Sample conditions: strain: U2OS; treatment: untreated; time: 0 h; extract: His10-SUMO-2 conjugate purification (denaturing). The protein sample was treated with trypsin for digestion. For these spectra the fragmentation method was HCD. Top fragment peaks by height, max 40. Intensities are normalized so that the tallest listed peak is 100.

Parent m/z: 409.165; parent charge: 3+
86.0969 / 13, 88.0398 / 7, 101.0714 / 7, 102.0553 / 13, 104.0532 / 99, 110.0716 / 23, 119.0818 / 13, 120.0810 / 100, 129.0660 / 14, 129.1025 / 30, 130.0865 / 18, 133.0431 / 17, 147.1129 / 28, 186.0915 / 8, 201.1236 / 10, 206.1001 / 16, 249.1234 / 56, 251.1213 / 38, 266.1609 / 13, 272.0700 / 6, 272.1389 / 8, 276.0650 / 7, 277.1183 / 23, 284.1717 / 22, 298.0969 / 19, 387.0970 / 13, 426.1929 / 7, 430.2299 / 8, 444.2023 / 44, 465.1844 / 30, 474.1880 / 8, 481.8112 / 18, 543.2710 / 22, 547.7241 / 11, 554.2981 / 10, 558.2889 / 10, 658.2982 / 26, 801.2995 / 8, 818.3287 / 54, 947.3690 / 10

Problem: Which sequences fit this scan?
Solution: {"MFEC[Carbamidomethyl]DVC[Carbamidomethyl]HK": "99%"}

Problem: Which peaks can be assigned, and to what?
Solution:
147.1129: y1+
284.1717: y2+
444.2023: y3+
543.2710: y4+
272.1389: y4++
658.2982: y5+
818.3287: y6+
947.3690: y7+
474.1880: y7++
547.7241: y8++
129.1025: y1-H2O+
130.0865: y1-NH3+
266.1609: y2-H2O+
426.1929: y3-H2O+
801.2995: y6-NH3+
465.1844: y7-H2O++
251.1213: a2+
249.1234: FE-CO internal
276.0650: C[Carbamidomethyl]D internal
277.1183: FE internal
298.0969: C[Carbamidomethyl]H internal
88.0398: imm(D)
102.0553: imm(E)
104.0532: imm(M)
110.0716: imm(H)
120.0810: imm(F)
133.0431: imm(C(cam))

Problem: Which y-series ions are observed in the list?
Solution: y1, y2, y3, y4, y5, y6, y7 and y8.